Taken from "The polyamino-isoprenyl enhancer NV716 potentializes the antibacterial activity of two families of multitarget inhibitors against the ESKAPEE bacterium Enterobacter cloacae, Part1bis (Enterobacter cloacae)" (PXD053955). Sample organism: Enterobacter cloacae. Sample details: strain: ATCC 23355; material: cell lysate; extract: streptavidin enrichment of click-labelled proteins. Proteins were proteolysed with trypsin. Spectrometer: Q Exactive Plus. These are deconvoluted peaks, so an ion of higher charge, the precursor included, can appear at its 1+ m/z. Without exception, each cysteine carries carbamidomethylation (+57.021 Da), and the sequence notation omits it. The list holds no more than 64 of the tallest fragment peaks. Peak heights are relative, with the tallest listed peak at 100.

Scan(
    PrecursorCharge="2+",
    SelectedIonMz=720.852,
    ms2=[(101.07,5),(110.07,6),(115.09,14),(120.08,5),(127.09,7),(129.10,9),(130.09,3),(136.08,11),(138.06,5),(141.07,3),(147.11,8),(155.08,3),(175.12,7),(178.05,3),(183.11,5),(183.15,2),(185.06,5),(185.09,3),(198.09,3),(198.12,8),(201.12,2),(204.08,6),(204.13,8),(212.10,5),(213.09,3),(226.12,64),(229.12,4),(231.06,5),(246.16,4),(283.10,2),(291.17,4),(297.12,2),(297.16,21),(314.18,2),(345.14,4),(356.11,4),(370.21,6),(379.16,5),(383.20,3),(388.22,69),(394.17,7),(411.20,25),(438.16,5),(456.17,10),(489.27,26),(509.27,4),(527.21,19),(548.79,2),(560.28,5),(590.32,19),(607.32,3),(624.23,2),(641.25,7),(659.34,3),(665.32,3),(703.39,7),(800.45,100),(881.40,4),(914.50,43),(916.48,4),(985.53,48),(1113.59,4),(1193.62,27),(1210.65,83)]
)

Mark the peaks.
y8+ = 800.45, y12+ = 1210.65, y4+ = 388.22, internal-PQ = 226.12, y10+ = 985.53, y9+ = 914.50, y12-NH3+ = 1193.62, y5+ = 489.27, internal-PQAN = 411.20, internal-PQA = 297.16, b5+ = 527.21, y6+ = 590.32, b4+ = 456.17, y1-H2O+ = 129.10, internal-PQ-CO = 198.12, y2+ = 204.13, y1+ = 147.11, y7+ = 703.39, b6+ = 641.25, y4-H2O+ = 370.21, internal-NP = 212.10, b2+ = 231.06, b4-H2O+ = 438.16, imm. Q = 101.07, y3+ = 291.17, y11+ = 1113.59, internal-PS = 185.09, y1-NH3+ = 130.09, internal-DP = 213.09, b6-NH3+ = 624.23, y11-NH3++ = 548.79

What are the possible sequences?
DDPQANPLTTPSGK (99%)

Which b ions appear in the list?
b2, b4, b5 and b6.